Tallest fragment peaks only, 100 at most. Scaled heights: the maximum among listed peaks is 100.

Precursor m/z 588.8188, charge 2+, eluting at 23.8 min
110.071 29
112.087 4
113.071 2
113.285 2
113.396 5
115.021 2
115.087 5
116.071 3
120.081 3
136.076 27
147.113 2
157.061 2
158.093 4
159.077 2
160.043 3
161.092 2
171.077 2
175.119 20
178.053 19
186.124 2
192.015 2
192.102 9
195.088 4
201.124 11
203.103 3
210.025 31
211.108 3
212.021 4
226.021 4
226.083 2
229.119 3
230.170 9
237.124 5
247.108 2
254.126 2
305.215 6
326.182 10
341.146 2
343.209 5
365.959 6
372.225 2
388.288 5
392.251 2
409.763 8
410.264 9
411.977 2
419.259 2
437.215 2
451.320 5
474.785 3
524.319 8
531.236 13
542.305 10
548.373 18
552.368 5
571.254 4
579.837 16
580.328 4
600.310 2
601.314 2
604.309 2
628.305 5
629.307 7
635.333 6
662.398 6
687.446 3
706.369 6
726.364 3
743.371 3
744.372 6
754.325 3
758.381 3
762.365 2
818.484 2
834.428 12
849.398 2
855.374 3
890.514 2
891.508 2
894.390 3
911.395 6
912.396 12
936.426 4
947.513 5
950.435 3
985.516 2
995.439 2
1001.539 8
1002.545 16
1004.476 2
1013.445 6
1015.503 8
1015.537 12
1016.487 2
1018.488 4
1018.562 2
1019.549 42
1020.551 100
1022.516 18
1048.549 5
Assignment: (+304.21)-NSEAQPAR, probability 90%
Theoretical neutral mass: 1175.6219 Da | Precursor mass error: +0.9 ppm | Cleavages seen: 5 of 7 | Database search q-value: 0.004 | Taxon: Mus musculus | Measured neutral mass: 1175.623 Da | Order not shown by the fragments: S2-E3, P6-A7
Peak identities: 175.119 = y1, 834.428 = b5, 542.305 = y5, 326.182 = y3-NH3, 305.215 = intact tag, 706.369 = b4, 635.333 = b3, 343.209 = y3, 112.087 = immonium R-NH3, 158.093 = y1-NH3, 758.381 = y7, 419.259 = b1

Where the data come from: The study's record names Acyrthosiphon pisum and Mus musculus. Recorded for this sample: material: tissue membrane protein fraction (pooled TMT mix of six tissues); tmt channels: kidney, heart, brain, liver, brown adipose tissue, white adipose tissue (2 replicates each), tissue mixture; extract: SDC-ACE enriched de-palmitoylated peptides; method: TMTpro labelling, high pH RP fractionation, Orbitrap Exploris 480, HCD; fraction: high pH fraction 04. Proteins were cut into peptides with trypsin. Fragmentation = HCD.